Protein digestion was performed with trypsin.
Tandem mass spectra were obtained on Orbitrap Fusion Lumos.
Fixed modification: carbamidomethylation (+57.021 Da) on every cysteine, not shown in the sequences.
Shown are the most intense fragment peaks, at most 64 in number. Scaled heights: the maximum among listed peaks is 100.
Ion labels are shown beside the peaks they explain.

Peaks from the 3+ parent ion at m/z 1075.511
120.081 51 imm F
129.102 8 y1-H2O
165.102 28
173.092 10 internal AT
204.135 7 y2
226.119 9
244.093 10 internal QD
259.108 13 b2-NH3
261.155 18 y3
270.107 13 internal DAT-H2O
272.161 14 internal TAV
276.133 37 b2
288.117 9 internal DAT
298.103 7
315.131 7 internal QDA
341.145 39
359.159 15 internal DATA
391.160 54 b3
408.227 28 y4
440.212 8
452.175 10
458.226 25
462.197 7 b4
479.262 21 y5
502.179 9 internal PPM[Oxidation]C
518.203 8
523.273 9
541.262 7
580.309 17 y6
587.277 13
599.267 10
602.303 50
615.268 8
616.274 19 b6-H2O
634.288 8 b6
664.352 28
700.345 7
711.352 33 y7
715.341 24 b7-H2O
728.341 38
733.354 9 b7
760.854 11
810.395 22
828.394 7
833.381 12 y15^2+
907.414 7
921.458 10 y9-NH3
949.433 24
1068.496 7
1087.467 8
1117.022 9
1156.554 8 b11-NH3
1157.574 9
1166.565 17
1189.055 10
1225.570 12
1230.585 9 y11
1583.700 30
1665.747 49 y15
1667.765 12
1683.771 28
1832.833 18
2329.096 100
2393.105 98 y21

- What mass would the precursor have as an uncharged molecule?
  (m/z − 1.00728) × 3 = 3223.511 Da.

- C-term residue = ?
  Lysine (K)

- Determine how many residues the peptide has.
  A total of 29 residues.

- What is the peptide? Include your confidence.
  * FQDATAVVPPM[Oxidation]CLLPNSHYEQVMTAFGGK	very strong, 99%

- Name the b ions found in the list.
  b2, b3, b4, b6 and b7.

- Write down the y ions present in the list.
  y2, y3, y4, y5, y6, y7, y11, y15 and y21.